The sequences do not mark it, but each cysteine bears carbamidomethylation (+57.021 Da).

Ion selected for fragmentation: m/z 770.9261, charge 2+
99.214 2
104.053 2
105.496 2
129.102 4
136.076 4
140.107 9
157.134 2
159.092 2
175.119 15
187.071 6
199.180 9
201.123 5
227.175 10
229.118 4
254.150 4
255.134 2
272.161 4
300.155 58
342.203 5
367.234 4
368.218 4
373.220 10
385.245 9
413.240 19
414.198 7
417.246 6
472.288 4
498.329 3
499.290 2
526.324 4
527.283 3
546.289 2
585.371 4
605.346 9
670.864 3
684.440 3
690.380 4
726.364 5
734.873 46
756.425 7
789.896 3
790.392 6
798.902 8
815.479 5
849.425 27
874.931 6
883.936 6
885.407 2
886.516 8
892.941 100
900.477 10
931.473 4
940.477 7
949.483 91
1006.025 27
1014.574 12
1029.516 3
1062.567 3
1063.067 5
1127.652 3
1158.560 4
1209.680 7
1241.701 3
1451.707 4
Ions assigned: 175.119 y1, 373.220 y3, 472.288 y4, 585.371 y5, 684.440 y6, 815.479 y7, 886.516 y8, 1014.574 y9, 1127.652 y10, 1241.701 y11, 300.155 b2, 414.198 b3, 527.283 b4, 157.134 a1, 272.161 a2, 499.290 a4, 104.053 M immonium
Match: K[+56.0262]DNIQAMVIVPTR (85%)
PTMs: propionylation on K1
Matched intensity: 22%
Cleavages seen: 10 of 12
From protein: Probable ATP-dependent RNA helicase DDX6 (DDX6, P26196)
Residues: 162-174
Protein's organism: Homo sapiens
Measured neutral mass: 1539.838 Da
Order not fixed by the main ion series: K1-D2, P11-T12

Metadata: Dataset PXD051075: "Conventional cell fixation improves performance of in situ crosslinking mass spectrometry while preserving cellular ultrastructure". The study's record names Escherichia coli and Homo sapiens. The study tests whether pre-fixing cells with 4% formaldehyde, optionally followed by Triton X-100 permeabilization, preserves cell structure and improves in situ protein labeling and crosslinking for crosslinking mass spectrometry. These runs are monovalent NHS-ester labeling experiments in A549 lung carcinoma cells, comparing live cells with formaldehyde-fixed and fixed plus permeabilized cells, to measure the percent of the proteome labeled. Conditions of this sample: strain: A549; material: cells; treatment: 4% formaldehyde fixation; dose: 1 mM labeling reagent; time: 30 min labeling; medium: Ham's F-12K with 10% FBS. Protein digestion was performed with trypsin. Recorded with HCD fragmentation (instrument: Orbitrap Eclipse).